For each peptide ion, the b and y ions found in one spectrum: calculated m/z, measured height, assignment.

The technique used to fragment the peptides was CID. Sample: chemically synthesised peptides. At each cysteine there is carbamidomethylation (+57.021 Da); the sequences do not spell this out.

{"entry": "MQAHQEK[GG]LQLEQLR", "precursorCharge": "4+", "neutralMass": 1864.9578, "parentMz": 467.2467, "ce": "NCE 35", "mass_to_charge": [786.447, 768.418, 725.859, 725.304, 699.889, 661.338, 658.388, 635.859, 604.796, 596.261, 578.980, 571.338, 564.623, 545.304, 540.766, 536.294, 526.928, 512.615, 484.224, 450.269, 441.228, 424.242, 416.262, 403.533, 393.727, 381.228, 363.155, 360.847, 331.143, 329.698, 298.634, 288.203, 273.156, 260.106, 234.605, 208.634, 175.119], "RelativeIntensity": [30, 20, 30, 20, 30, 150, 270, 40, 170, 100, 569, 100, 20, 360, 90, 999, 100, 310, 140, 180, 250, 70, 490, 80, 80, 20, 30, 30, 60, 140, 20, 90, 10, 130, 20, 40, 60], "assignment": ["y6+", "y11++", "b11++", "b6+", "y10++", "b10++", "y5+", "y9++", "b9++", "b5+", "y13+++", "y8++", "b13+++", "y4+", "b8++", "y12+++", "b12+++", "y11+++", "b7++", "y7++", "b10+++", "y9+++", "y3+", "b9+++", "y6++", "y8+++", "b6++", "b8+++", "b3+", "y5++", "b5++", "y2+", "y4++", "b2+", "b4++", "y3++", "y1+"]}

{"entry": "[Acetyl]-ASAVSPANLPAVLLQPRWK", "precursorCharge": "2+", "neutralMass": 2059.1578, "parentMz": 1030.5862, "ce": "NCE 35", "mass_to_charge": [1914.060, 1789.048, 1689.980, 1602.948, 1571.879, 1505.895, 1474.826, 1434.858, 1346.768, 1320.815, 1233.684, 1207.731, 1120.600, 1110.678, 1039.641, 1021.531, 974.062, 957.533, 950.494, 940.573, 930.546, 895.028, 864.494, 853.441, 845.494, 827.489, 801.978, 753.451, 740.357, 717.933, 714.405, 660.911, 626.314, 604.369, 586.346, 555.843, 555.277, 489.293, 458.225, 371.193, 333.192], "RelativeIntensity": [20, 10, 110, 250, 20, 50, 10, 60, 20, 110, 30, 999, 60, 40, 80, 150, 250, 80, 50, 250, 70, 170, 50, 450, 350, 170, 210, 30, 70, 30, 190, 10, 20, 50, 480, 20, 10, 20, 170, 120, 10], "assignment": ["b18+", "y16+", "y15+", "y14+", "b16+", "y13+", "b15+", "y12+", "b14+", "y11+", "b13+", "y10+", "b12+", "y9+", "y8+", "b11+", "y18++", "b18++", "b10+", "y7+", "y17++", "y16++", "b17++", "b9+", "y15++", "y6+", "y14++", "y13++", "b8+", "y12++", "y5+", "y11++", "b7+", "y10++", "y4+", "y9++", "b6+", "y3+", "b5+", "b4+", "y2+"]}

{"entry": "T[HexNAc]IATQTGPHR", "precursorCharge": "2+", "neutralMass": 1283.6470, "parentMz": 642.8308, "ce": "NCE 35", "mass_to_charge": [1110.543, 973.484, 876.431, 867.443, 819.409, 796.406, 718.362, 695.358, 590.303, 567.300, 555.775, 466.252, 434.225, 409.231, 398.707, 348.183], "RelativeIntensity": [170, 400, 10, 579, 30, 180, 30, 170, 140, 380, 30, 370, 999, 250, 70, 50], "assignment": ["b9+", "b8+", "b7+", "y8+", "b6+", "y7+", "b5+", "y6+", "b4+", "y5+", "b9++", "y4+", "y8++", "y3+", "y7++", "y6++"]}

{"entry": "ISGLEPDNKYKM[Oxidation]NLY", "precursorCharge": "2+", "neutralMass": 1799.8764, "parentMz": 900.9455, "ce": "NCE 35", "mass_to_charge": [1430.662, 1392.683, 1301.620, 1245.647, 1204.567, 1117.552, 1089.540, 975.497, 954.489, 847.402, 844.403, 826.394, 810.409, 800.887, 772.377, 753.867, 715.835, 712.351, 696.845, 684.339, 651.313, 623.327, 602.787, 597.324, 556.244, 545.273, 500.271, 409.208, 371.229, 258.145], "RelativeIntensity": [48, 24, 714, 226, 24, 143, 238, 48, 59, 107, 143, 48, 999, 274, 12, 95, 36, 95, 36, 131, 83, 24, 24, 12, 36, 24, 226, 12, 36, 24], "assignment": ["y11+", "b12+", "y10+", "b11+", "y9+", "b10+", "y8+", "y7+", "b9+", "y6+", "y14++", "b8+", "b14++", "y13++", "y12++", "b13++", "y11++", "b7+", "b12++", "y5+", "y10++", "b11++", "y9++", "b6+", "y4+", "y8++", "b5+", "y3+", "b4+", "b3+"]}

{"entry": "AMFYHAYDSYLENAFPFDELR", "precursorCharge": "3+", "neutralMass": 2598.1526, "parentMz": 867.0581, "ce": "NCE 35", "mass_to_charge": [1823.773, 1676.705, 1491.625, 1362.582, 1264.565, 1249.498, 1237.585, 1213.028, 1156.486, 1125.510, 1108.542, 1091.964, 1086.435, 1043.979, 1034.451, 999.403, 994.499, 975.449, 960.917, 939.931, 923.462, 912.390, 884.376, 858.399, 838.856, 803.338, 800.886, 776.394, 757.370, 746.316, 721.313, 681.795, 679.341, 675.838, 650.276, 625.253, 619.296, 554.775, 543.721, 532.273, 513.217, 497.753, 462.235, 442.692, 417.246, 388.701, 340.174, 288.203], "RelativeIntensity": [10, 10, 30, 30, 20, 60, 40, 100, 70, 20, 70, 20, 60, 50, 30, 80, 100, 30, 30, 60, 480, 340, 30, 280, 999, 250, 70, 839, 110, 140, 40, 40, 50, 40, 30, 30, 20, 20, 10, 20, 20, 10, 90, 20, 20, 70, 20, 10], "assignment": ["b15+", "b14+", "b12+", "b11+", "y20++", "b10+", "y10+", "b20++", "b19++", "y18++", "y9+", "b18++", "b9+", "y17++", "b17++", "b8+", "y8+", "y16++", "b16++", "y15++", "y7+", "b15++", "b7+", "y14++", "b14++", "b13++", "y13++", "y6+", "y12++", "b12++", "b6+", "b11++", "y5+", "y11++", "b5+", "b10++", "y10++", "y9++", "b9++", "y4+", "b4+", "y8++", "y7++", "b7++", "y3+", "y6++", "y5++", "y2+"]}